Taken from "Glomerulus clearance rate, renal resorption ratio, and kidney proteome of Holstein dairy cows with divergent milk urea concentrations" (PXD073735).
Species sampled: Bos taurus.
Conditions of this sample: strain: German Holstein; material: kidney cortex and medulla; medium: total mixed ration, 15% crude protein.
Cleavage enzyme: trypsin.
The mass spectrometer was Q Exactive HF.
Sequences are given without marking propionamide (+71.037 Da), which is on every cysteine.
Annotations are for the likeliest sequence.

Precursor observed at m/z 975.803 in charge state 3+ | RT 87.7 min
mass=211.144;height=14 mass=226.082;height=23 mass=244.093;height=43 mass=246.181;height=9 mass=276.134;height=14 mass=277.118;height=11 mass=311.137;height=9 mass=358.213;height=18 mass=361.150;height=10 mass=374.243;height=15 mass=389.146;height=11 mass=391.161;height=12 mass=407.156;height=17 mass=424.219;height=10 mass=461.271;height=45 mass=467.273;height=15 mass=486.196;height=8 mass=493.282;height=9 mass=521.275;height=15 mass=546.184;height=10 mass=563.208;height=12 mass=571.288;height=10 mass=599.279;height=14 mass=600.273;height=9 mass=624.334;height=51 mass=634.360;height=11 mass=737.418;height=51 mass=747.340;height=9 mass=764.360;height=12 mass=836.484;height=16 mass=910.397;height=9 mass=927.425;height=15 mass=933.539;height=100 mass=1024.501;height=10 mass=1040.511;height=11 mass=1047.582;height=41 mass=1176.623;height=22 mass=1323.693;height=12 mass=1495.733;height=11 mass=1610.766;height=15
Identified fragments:
int PI 211.144
b2-18 226.082
b2 244.093
y2 246.181
int FQ 276.134
int FE 277.118
int FY 311.137
int PIF 358.213
y4 374.243
b3-18 389.146
int FQD 391.161
b3 407.156
y5 461.271
y9(2+) 467.273
b4-18 486.196
int YPIF 521.275
int FYLF 571.288
b5-18 599.279
y6 624.334
int PIFYL 634.360
y7 737.418
b6-17 747.340
b6 764.360
y8 836.484
b7-17 910.397
b7 927.425
y9 933.539
b8 1040.511
y10 1047.582
y11 1176.623
y12 1323.693
y14 1495.733
y15 1610.766
Top candidate: ENYPIFYLFQDGDFENPVLYSGAVK - near certain
Modified residues: none | Chemical formula: C139H193N29O41 | Share of listed intensity explained: 91% | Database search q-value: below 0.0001 | Neutral mass: 2924.387 Da | Residues whose order the peaks leave open: E1-N2, P4-F6, F9-Q10, G12-D13, G22-A23, V24-K25